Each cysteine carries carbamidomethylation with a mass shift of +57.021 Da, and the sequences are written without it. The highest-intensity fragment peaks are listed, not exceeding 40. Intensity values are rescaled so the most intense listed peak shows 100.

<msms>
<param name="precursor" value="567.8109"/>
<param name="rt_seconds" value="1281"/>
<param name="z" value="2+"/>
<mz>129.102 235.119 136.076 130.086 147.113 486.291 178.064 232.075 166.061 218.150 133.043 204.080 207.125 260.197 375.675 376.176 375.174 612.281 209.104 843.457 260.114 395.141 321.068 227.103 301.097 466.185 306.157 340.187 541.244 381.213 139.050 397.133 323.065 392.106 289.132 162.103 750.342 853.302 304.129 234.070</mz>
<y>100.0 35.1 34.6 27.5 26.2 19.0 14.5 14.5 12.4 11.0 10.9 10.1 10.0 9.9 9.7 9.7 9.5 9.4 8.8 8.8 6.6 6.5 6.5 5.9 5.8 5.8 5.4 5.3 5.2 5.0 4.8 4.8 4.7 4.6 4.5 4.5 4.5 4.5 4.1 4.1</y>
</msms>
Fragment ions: 129.102 -> y1-H2O | 136.076 -> imm(Y) | 130.086 -> y1-NH3 | 147.113 -> y1 | 486.291 -> y4 | 260.197 -> y2 | 843.457 -> y7 | 340.187 -> internal-PEL
Ranked matches:
1) YKDNKPELK | near certain
Modifications: none; Calculated monoisotopic mass: 1133.6081 Da; Error: -0.7 ppm; Intensity explained: 47%; Bonds covered: 4 of 8; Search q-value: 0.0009; Order taken from the database: Y1-K2, D3-K5, P6-E7

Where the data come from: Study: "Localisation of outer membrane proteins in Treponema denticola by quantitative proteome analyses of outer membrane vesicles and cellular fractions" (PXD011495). The sample is from Treponema denticola ATCC 35405. Sample conditions: strain: ATCC 35405. Digested with trypsin. These are HCD spectra acquired on Q Exactive.